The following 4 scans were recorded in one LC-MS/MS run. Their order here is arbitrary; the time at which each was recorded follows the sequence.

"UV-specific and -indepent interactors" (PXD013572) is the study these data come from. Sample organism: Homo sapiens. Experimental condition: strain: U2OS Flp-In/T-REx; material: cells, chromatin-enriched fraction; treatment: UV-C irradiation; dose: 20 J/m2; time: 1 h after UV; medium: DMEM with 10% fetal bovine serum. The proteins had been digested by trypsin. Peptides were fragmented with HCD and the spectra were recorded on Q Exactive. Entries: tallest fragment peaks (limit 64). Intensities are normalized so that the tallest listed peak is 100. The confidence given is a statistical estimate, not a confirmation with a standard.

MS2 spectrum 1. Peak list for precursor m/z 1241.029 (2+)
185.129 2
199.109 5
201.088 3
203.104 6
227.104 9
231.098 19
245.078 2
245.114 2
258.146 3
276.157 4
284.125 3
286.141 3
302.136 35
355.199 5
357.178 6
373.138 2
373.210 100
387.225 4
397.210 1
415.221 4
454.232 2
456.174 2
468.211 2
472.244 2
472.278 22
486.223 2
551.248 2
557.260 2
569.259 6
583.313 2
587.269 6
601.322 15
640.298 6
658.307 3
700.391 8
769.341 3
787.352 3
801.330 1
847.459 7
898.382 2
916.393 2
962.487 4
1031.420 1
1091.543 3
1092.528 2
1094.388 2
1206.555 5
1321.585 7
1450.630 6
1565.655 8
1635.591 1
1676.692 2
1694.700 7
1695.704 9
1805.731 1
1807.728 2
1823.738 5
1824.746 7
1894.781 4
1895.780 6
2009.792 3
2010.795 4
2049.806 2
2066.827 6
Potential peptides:
1) TEALGDAEEDEDDEDFVEVPEK, 99%
Assigned peaks: 185.129 (internal AL), 199.109 (internal PE-CO), 201.088 (internal EA), 203.104 (a2+), 227.104 (internal PE), 231.098 (b2+), 245.078 (internal ED), 258.146 (y2-H2O+), 276.157 (y2+), 284.125 (b3-H2O+), 286.141 (internal LGD), 302.136 (b3+), 355.199 (y3-H2O+), 357.178 (internal ALGD), 373.138 (internal GDAE), 373.210 (y3+), 387.225 (a4+), 397.210 (b4-H2O+), 415.221 (b4+), 454.232 (b5-H2O+), 472.244 (b5+), 472.278 (y4+), 569.259 (b6-H2O+), 583.313 (y5-H2O+), 587.269 (b6+), 601.322 (y5+), 640.298 (b7-H2O+), 658.307 (b7+), 700.391 (y6+), 769.341 (b8-H2O+), 787.352 (b8+), 847.459 (y7+), 898.382 (b9-H2O+), 916.393 (b9+), 962.487 (y8+), 1031.420 (b10+), 1206.555 (y10+), 1321.585 (y11+), 1450.630 (y12+), 1565.655 (y13+), 1676.692 (y14-H2O+), 1694.700 (y14+), 1695.704 (y14+ isotope), 1805.731 (y15-H2O+), 1823.738 (y15+), 1824.746 (y15+ isotope), 1894.781 (y16+), 1895.780 (y16+ isotope), 2049.806 (y18-NH3+), 2066.827 (y18+)
Recorded at 33.8 min

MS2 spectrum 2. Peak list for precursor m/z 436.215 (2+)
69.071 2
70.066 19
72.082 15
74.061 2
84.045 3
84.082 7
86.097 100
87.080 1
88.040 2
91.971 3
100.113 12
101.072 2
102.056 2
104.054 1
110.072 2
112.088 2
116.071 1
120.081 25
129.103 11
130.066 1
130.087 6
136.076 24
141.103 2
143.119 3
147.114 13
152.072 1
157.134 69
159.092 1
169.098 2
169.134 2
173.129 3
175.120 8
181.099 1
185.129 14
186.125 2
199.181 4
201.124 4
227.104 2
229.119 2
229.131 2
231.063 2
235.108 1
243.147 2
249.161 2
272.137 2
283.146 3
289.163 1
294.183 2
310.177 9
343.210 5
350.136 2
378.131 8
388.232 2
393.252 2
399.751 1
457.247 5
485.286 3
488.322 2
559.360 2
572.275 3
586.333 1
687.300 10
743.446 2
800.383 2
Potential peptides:
1) ALDDFYK, 99%
Assigned peaks: 84.082 (Imm-K-NH3), 86.097 (Imm-L/I), 88.040 (Imm-D), 120.081 (Imm-F), 129.103 (y1-H2O+), 130.087 (y1-NH3+), 136.076 (Imm-Y), 147.114 (y1+), 157.134 (a2+), 185.129 (b2+), 201.124 (internal LD-CO), 229.119 (internal LD), 231.063 (internal DD), 310.177 (y2+), 378.131 (internal DDF), 457.247 (y3+), 572.275 (y4+), 687.300 (y5+), 800.383 (y6+)
Recorded at 29.2 min

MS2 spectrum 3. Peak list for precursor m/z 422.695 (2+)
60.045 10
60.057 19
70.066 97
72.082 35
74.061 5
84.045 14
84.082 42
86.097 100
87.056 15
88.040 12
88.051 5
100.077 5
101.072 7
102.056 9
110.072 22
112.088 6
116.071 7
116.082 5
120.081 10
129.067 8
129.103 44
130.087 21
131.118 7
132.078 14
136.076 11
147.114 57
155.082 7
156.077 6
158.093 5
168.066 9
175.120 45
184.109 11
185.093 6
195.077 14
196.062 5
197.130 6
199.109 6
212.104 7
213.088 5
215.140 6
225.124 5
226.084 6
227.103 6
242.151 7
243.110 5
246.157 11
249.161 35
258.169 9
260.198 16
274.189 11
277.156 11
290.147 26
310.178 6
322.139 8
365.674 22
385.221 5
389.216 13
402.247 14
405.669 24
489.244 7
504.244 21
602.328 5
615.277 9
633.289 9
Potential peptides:
1) NPEDVDR, 99%
Assigned peaks: 70.066 (Imm-P), 72.082 (Imm-V), 84.045 (Imm-E-H2O), 87.056 (a1+), 88.040 (Imm-D), 102.056 (Imm-E), 112.088 (Imm-R-NH3), 158.093 (y1-NH3+), 175.120 (y1+), 184.109 (a2+), 195.077 (b2-NH3+), 212.104 (b2+), 290.147 (y2+), 365.674 (y6++), 389.216 (y3+), 504.244 (y4+), 615.277 (y5-H2O+), 633.289 (y5+)
Recorded at 12.9 min

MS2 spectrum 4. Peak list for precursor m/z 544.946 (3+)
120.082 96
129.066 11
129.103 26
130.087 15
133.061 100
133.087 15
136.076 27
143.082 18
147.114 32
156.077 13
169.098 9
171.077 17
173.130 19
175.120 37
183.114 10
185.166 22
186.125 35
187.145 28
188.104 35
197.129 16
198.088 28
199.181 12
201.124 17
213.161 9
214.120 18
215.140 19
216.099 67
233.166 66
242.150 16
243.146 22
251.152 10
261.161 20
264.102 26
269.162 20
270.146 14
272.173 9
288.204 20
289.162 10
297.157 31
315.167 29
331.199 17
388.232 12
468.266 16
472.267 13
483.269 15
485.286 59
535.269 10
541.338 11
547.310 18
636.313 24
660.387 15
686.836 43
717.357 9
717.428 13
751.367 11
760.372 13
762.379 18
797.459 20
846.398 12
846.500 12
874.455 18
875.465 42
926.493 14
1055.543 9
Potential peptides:
1) LFTSEEEHLAETVK, 99%
Assigned peaks: 120.082 (Imm-F), 129.103 (y1-H2O+), 130.087 (y1-NH3+), 147.114 (y1+), 233.166 (a2+), 261.161 (b2+), 547.310 (y5+), 636.313 (y11++), 686.836 (y12++), 751.367 (y13-H2O++), 760.372 (y13++), 797.459 (y7+), 926.493 (y8+), 1055.543 (y9+)
Recorded at 31.5 min